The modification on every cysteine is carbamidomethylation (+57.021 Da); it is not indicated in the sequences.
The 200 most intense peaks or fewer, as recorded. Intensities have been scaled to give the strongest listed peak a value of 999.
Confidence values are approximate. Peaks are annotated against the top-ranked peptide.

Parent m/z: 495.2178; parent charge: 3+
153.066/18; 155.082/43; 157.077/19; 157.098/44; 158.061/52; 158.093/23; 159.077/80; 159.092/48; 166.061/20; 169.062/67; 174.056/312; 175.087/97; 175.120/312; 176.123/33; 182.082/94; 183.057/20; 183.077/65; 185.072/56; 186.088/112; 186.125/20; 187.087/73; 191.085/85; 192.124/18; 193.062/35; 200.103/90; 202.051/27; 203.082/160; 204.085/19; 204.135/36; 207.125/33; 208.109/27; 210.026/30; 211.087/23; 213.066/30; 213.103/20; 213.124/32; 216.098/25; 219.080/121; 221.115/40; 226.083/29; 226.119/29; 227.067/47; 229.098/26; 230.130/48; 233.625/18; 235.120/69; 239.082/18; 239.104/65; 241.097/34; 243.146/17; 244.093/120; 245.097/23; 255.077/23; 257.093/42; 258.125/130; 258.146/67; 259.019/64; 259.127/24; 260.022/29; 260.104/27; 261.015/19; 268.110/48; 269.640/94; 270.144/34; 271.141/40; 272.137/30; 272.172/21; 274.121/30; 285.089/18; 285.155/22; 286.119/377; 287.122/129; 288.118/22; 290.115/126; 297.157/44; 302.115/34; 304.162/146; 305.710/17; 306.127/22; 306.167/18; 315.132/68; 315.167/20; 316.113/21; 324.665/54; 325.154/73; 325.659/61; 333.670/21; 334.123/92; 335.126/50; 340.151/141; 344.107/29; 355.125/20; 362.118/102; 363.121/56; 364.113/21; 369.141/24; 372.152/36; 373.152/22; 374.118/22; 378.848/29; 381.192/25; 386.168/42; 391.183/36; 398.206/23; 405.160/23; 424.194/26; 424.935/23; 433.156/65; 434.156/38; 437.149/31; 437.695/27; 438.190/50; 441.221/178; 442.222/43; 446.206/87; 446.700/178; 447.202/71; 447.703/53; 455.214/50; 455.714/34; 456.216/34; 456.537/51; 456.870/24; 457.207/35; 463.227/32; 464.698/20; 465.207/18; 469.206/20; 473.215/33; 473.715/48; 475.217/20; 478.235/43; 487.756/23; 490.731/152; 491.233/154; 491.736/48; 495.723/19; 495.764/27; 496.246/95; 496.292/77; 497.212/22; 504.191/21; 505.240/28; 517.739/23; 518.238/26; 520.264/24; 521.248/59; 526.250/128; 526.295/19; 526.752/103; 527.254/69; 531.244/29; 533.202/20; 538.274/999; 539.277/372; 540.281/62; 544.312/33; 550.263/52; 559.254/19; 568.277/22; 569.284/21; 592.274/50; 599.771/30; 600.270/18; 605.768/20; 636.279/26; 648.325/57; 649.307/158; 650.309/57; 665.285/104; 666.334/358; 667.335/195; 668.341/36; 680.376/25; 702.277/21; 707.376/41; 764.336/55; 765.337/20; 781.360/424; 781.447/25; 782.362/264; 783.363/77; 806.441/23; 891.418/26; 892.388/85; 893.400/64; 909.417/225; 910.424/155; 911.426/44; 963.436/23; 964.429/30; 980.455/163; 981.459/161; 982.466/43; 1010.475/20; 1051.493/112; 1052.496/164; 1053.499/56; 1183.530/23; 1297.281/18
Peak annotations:
ion	m/z
y1-NH3	158.093
imm W	159.092
y1	175.120
y1+i	176.123
M(ox)A-CO internal	191.085
AQ internal	200.103
PH-CO internal	207.125
QD-CO internal	216.098
M(ox)A internal	219.080
y3²⁺	221.115
QP internal	226.119
PH internal	235.120
QD internal	244.093
QD internal+i	245.097
a2	258.125
a2+i	259.127
b2-H2O	268.110
y4²⁺	269.640
y4²⁺+i	270.144
AAQ internal	271.141
b2	286.119
b2+i	287.122
M(ox)AA internal	290.115
y2	304.162
WM(ox)-CO internal	306.127
AQD internal	315.132
y5-H2O²⁺	324.665
y5-NH3²⁺	325.154
y5-NH3²⁺+i	325.659
y5²⁺	333.670
WM(ox) internal	334.123
QDQ internal	372.152
AAQD internal	386.168
y6²⁺	391.183
a3	405.160
y3-NH3	424.194
b3	433.156
b3+i	434.156
y3	441.221
y3+i	442.222
y7-H2O²⁺	446.206
y7-NH3²⁺	446.700
y7-NH3²⁺+i	447.202
y7-NH3²⁺+2i	447.703
y7²⁺	455.214
y7²⁺+i	455.714
y7²⁺+2i	456.216
QDQP internal	469.206
y8²⁺	490.731
y8²⁺+i	491.233
y8²⁺+2i	491.736
b4	504.191
y9-NH3²⁺	517.739
y9-NH3²⁺+i	518.238
y4-H2O	520.264
y4-NH3	521.248
y9²⁺	526.250
y9²⁺+i	526.752
y9²⁺+2i	527.254
y4	538.274
y4+i	539.277
y4+2i	540.281
y10²⁺	599.771
y10²⁺+i	600.270
y5-H2O	648.325
y5-NH3	649.307
y5-NH3+i	650.309
y5	666.334
y5+i	667.335
y5+2i	668.341
y6-NH3	764.336
y6-NH3+i	765.337
y6	781.360
y6+i	782.362
y6+2i	783.363
y7-NH3	892.388
y7-NH3+i	893.400
y7	909.417
y7+i	910.424
y7+2i	911.426
y8-NH3	963.436
y8	980.455
y8+i	981.459
y8+2i	982.466
y9	1051.493
Ranked matches:
- (fo)-AWM(ox)AAQDQPHER (85%)
Cleavages seen: 10 of 11
Protein match: Photosystem II D2 protein (psbD, P06007)
Location: 327-338
Protein's organism: Chlamydomonas reinhardtii

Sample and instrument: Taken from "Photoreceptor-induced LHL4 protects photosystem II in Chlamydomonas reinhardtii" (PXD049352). The biological material was derived from Chlamydomonas reinhardtii. Proteins were subjected to digestion with trypsin. Tandem mass spectra were obtained on Orbitrap Exploris 480.